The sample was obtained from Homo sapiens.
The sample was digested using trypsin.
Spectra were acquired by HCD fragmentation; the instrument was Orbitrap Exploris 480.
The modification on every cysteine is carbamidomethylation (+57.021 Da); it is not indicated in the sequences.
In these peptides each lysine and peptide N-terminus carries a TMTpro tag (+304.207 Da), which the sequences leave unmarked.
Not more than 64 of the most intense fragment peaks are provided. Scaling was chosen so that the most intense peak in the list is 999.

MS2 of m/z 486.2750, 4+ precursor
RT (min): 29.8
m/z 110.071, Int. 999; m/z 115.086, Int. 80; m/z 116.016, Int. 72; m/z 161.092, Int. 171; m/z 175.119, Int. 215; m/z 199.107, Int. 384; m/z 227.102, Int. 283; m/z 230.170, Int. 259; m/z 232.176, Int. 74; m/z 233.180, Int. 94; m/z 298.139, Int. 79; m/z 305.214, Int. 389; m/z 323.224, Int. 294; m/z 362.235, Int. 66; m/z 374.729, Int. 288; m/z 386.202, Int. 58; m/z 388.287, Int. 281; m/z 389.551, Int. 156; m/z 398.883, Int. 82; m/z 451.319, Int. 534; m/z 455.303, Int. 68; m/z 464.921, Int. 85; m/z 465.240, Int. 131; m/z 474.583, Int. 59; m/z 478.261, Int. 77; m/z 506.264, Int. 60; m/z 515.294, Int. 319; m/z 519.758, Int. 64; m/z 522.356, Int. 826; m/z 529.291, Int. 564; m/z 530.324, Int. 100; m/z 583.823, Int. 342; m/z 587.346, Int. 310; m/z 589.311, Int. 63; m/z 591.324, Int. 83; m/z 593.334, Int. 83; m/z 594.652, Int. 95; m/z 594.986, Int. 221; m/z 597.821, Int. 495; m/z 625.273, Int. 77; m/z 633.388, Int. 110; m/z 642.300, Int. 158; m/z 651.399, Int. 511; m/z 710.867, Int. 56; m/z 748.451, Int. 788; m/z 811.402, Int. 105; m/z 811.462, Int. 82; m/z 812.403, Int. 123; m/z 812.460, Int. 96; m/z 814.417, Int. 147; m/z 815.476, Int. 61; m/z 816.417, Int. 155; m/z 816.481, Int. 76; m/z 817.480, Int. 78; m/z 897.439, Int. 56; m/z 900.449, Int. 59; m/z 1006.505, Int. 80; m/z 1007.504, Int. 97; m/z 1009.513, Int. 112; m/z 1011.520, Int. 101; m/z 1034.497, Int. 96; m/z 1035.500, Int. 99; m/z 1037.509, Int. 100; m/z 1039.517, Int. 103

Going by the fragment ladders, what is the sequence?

The precursor m/z of 486.2750 at charge 4+ translates to a neutral mass of 1941.071 Da.

In the y series, reading runs from the C-terminus and begins at water plus a proton (19.018):
y1 451.319: +432.301 = K(+304.21)
y2 522.356: +71.037 = A
y3 651.399: +129.043 = E
y4 748.451: +97.052 = P
What remains between the final y ion and the whole peptide (MH+)? 1193.63 = an unread stretch

b ions read from the N-terminal end; the starting point is a proton (1.007):
b1 465.240: +464.233 = C(+57.02) with the terminal +304.21
b2 625.273: +160.033 = C(+57.02)

Across the two ladders, b 625.273 to the complement of y 748.451: 569.36 = a gap that fits H + K(+304.21) (order open)

The steps fix CC(569.36 Da)PEAK, where a mass stands for residues that they leave open.

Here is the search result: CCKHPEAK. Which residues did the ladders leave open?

569.36: K[TMTpro]H, 569.361 by calculation
Total: 1941.075 Da calculated, 1941.071 Da from the precursor.

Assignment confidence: 99%
Peaks accounted for: imm(H) 110.071, int(PE-CO) 199.107, int(PE) 227.102, int(PEA) 298.139, tag ion 305.214, y4^2 374.729, b4^3 398.883, y1 451.319, b1 465.240, y2 522.356, b3^2 529.291, b4-NH3^2 589.311, b4^2 597.821, b2 625.273, y3-H2O 633.388, y3 651.399, b6^2 710.867, y4 748.451